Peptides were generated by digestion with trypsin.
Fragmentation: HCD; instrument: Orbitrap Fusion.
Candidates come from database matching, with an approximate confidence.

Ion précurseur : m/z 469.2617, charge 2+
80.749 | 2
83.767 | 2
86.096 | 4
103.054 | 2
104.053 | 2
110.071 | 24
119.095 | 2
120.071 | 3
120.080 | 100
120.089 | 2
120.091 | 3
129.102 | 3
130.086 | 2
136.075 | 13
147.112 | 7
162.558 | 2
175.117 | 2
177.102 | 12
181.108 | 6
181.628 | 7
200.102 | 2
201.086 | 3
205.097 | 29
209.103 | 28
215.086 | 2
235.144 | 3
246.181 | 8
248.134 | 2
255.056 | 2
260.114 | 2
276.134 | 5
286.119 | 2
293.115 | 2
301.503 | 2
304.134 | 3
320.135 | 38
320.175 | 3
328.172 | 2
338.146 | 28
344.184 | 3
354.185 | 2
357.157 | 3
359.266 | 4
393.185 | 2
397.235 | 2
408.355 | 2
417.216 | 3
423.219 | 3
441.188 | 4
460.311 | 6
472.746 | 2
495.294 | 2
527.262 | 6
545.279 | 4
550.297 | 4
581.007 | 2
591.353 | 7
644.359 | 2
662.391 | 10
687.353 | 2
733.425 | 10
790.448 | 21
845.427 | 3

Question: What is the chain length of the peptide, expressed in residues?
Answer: It contains 9 residues.

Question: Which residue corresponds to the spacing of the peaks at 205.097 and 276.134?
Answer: The distance between the peaks is 71.037, which fits the residue mass of alanine (A), 71.037.

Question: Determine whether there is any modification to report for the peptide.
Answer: No reportable modification.

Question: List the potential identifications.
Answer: FGAAMTLVK [firm, 99%]

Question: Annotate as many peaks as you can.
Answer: 120.08 immonium F; 205.10 b2; 790.45 y8; 177.10 a2; 662.39 y6; 733.43 y7; 246.18 y2; 591.35 y5; 147.11 y1; 460.31 y4; 276.13 b3; 86.10 immonium L/I; 359.27 y3; 304.13 internal AMT; 129.10 y1-H2O; 417.22 internal AMTL; 130.09 y1-NH3; 200.10 internal GAA; 104.05 immonium M

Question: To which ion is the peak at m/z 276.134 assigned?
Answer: Ion: b3. m/z: 276.134. Corresponds to the first 3 residues (FGA), charge 1+.

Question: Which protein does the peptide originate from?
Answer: Glycolipid transfer protein 1 (GLTP1, O22797), residues 42 to 50.